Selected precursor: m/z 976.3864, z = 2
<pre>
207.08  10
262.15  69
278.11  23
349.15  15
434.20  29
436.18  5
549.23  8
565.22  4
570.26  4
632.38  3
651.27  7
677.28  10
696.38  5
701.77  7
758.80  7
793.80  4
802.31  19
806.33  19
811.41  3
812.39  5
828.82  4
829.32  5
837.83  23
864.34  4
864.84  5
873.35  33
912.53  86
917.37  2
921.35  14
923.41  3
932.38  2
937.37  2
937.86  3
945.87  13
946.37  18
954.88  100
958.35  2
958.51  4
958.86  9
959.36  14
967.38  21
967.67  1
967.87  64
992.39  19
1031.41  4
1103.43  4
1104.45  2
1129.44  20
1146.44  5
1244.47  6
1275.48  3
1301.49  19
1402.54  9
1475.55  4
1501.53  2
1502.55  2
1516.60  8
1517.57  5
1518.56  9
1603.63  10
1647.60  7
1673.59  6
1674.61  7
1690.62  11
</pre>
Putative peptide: [Carbamyl]-YAASNTGDHADEQDGDSR
Chance of being right: 99%
Formula: C75H110N26O36 | Calculated mass: 1950.7576 Da | Error: +0.3 ppm | Source protein: GATOR1 complex protein NPRL3 (NPRL3, Q12980) | Taxon: Homo sapiens | Order not fixed by the main ion series: G15-D16, S17-R18
Ions assigned:
b1 207.08
y2 262.15
b2 278.11
b3 349.15
y4 434.20
b4 436.18
y5 549.23
y10(2+) 565.22
b6 651.27
y6 677.28
y13(2+) 701.77
y14(2+) 758.80
y15-NH3(2+) 793.80
y15(2+) 802.31
y7 806.33
y16-H2O(2+) 828.82
y16-NH3(2+) 829.32
y16(2+) 837.83
y17-H2O(2+) 864.34
y17-NH3(2+) 864.84
y17(2+) 873.35
y8 921.35
precursor-H2O(2+) 967.38
precursor-NH3(2+) 967.87
y9 992.39
b10 1031.41
y10 1129.44
b11 1146.44
y11 1244.47
b12 1275.48
y12 1301.49
y13 1402.54
b14-NH3 1501.53
y14 1516.60
b14 1518.56
y15 1603.63
b16-NH3 1673.59
b16 1690.62

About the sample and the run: Sample organism: Homo sapiens. The sample: strain: BT-474; material: cultured breast cancer cells; extract: full proteome, hydrophilic strong anion exchange fractionation; fraction: 22. Enzyme: trypsin. Precursor fragmentation: HCD.